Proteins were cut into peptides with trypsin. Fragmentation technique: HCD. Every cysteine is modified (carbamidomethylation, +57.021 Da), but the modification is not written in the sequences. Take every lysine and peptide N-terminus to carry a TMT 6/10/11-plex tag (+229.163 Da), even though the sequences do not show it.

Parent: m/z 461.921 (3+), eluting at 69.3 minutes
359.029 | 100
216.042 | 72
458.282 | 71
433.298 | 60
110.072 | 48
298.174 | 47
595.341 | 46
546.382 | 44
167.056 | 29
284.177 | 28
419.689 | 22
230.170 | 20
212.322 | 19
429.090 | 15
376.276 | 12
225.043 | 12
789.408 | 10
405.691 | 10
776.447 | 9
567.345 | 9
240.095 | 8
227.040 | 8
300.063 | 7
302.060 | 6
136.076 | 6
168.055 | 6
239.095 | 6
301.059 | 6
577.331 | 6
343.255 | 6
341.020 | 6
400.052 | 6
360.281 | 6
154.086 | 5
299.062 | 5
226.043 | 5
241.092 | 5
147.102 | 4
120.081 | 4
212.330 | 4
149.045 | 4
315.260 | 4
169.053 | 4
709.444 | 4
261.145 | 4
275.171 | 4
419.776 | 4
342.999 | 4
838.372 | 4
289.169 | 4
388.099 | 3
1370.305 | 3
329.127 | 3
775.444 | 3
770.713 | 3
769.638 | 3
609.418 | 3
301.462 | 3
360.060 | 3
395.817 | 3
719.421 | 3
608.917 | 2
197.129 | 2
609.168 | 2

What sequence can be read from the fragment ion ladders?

The precursor has m/z 461.921 and charge 3+, which gives a neutral mass of 1382.741 Da.

Here is the y series, read from the C-terminus and starting from water plus a proton (19.018):
y1 376.276: +357.258 = K(+229.16)
y2 433.298: +57.022 = G
y3 546.382: +113.084 = L/I
y4 789.408: +243.026 = Y(+79.97)
How far from the last y ion to MH+? 594.34 = residues left unassigned

b series read N-terminus first; origin at a proton (1.007):
b1 343.255: +342.248 = L/I with the terminal +229.16
b2 458.282: +115.027 = D
b3 595.341: +137.059 = H
b4 838.372: +243.031 = Y(+79.97)
From the final b ion to the full peptide (MH+, water subtracted): 527.37 = residues left unassigned

IDHY[+79.9663]LGK matches; calculated mass 1382.736 Da. Telling L from I takes more than these masses.

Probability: 99%
Identified fragments: 110.072 (Imm-H) | 136.076 (Imm-Y) | 216.042 (Imm-Y(ph)) | 230.170 (intact tag) | 289.169 (b3-H2O++) | 298.174 (b3++) | 315.260 (a1) | 343.255 (b1) | 376.276 (y1) | 419.689 (b4++) | 433.298 (y2) | 458.282 (b2) | 546.382 (y3) | 567.345 (a3) | 577.331 (b3-H2O) | 595.341 (b3) | 789.408 (y4) | 838.372 (b4)